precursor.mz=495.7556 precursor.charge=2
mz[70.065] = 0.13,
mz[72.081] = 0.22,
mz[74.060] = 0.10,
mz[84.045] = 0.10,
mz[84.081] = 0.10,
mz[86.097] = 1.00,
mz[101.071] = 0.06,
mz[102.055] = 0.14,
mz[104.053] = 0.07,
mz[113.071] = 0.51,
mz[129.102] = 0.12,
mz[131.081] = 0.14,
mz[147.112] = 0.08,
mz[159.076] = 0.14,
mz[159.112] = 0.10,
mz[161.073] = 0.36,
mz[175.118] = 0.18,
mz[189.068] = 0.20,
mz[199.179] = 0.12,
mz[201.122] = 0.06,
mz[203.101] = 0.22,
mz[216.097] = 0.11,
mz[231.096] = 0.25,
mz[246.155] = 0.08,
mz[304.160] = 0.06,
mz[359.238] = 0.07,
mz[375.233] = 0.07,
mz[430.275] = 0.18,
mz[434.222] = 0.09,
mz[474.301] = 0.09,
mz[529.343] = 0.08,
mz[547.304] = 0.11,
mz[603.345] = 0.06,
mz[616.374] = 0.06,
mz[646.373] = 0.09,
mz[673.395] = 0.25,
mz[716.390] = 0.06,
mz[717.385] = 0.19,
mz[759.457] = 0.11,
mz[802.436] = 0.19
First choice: GMEGSVAIAR
Estimated confidence: almost certain, 99%
Alternatives: none found
Modified residues: none; Molecular formula: C40H71N13O14S; Precursor error: +0.2 ppm; Explained intensity: 50%; Protein match: 2-oxoglutarate dehydrogenase complex component E1 (OGDH, A0A671TLQ0); Protein's organism: Sparus aurata; Precursor neutral mass: 989.497 Da; Residues whose order the peaks leave open: G1-M2
Identified fragments: {"72.081": "immonium V", "84.045": "immonium E-H2O", "86.097": "immonium L/I", "102.055": "immonium E", "104.053": "immonium M", "161.073": "a2", "175.118": "y1", "189.068": "b2", "246.155": "y2", "359.238": "y3", "430.275": "y4", "529.343": "y5", "616.374": "y6", "673.395": "y7", "802.436": "y8"}
Apparently also in the isolation window: TEIVITGEK (2+, m/z 495.28): y1 147.112, b2 231.096, y4 434.222, y5 547.304, y6 646.373, y7 759.457

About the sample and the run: Biological source: Sparus aurata. Recorded for this sample: material: skin mucus; treatment: hypoxia. Digest: trypsin. The instrument was Q Exactive.